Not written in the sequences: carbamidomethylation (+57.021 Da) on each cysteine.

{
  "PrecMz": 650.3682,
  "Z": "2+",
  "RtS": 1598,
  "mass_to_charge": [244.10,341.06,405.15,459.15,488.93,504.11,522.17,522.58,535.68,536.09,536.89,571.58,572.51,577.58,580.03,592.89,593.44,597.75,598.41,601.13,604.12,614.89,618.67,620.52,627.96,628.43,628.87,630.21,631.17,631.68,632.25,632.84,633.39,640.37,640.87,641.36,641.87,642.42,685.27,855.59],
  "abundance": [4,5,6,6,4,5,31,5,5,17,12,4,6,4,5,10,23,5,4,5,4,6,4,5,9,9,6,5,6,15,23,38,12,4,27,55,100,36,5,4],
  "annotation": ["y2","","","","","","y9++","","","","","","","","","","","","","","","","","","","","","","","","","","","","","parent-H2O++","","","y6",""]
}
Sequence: QEQTQILSKPK, probability 0.99
Formula: C56H98N16O19 | Precursor mass error: +1.9 ppm | Cleavages seen: 3 of 10 | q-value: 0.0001 | Protein's organism: Arabidopsis thaliana | Precursor neutral mass: 1298.722 Da

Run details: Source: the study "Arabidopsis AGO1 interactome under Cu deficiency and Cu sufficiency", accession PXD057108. The biological source of the sample is Arabidopsis thaliana. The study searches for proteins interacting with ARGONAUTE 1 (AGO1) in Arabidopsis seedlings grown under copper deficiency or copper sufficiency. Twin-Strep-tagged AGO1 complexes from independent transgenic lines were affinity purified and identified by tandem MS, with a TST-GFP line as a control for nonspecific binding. Experimental condition: strain: Col-0; material: seedlings; time: 12 days growth; extract: Strep-Tactin affinity purification of TST-AGO1 complexes. Protease used: trypsin. Mass spectrometer Orbitrap Fusion, fragmentation CID. The fragment scans are low resolution (about ±0.5 m/z).